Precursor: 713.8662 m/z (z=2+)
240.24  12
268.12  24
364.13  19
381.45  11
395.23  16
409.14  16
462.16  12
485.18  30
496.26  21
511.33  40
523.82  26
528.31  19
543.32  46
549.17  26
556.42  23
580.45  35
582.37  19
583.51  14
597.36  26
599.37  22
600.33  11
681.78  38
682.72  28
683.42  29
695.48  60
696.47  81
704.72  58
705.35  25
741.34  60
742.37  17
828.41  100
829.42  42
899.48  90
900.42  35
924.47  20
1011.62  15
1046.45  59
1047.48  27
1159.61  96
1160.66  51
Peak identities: y3 +FTK = 395.23, y4 +T = 496.26, y5 +T = 597.36, y7 +GS = 741.34, y8 +S = 828.41, y9 +A = 899.48, y10 +M[Oxidation] = 1046.45, y10^2+ = 523.82, y11 +L = 1159.61, y11^2+ = 580.45, b2 +[Delta:H(2)C(2)]-QI = 268.12, b3 +L = 381.45, b4 +M[Oxidation] = 528.31, b5 +A = 599.37, b3-17 = 364.13, b4-17 = 511.33, b5-17 = 582.37, a2 = 240.24, precursor-18^2+ = 704.72, b5 isotope = 600.33, y7 isotope = 742.37, y8 isotope = 829.42, y9 isotope = 900.42, y10 isotope = 1047.48, y11 isotope = 1160.66
Putative IDs:
- [Delta:H(2)C(2)]-QILM[Oxidation]ASGSTTFTK (fair, 65%)
Precursor neutral mass: 1425.718 Da

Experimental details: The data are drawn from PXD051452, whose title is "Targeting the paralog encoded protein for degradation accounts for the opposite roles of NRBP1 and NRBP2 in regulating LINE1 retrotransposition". Species of origin: Homo sapiens. CHAPS lysis, anti-NRBP1/2 or IgG immunoprecipitation on Protein G Dynabeads, 4–12% Bis-Tris gel, in-gel trypsin digestion; nanoLC C18 on LTQ Orbitrap XL (TOP5) or Orbitrap Elite (TOP25), data-dependent acquisition. Recorded for this sample: strain: MCF-7; material: cells; extract: immunoprecipitate, in-gel trypsin digest. Digestion of the proteins employed trypsin. Fragments were measured at unit resolution, so match them within 0.5 m/z.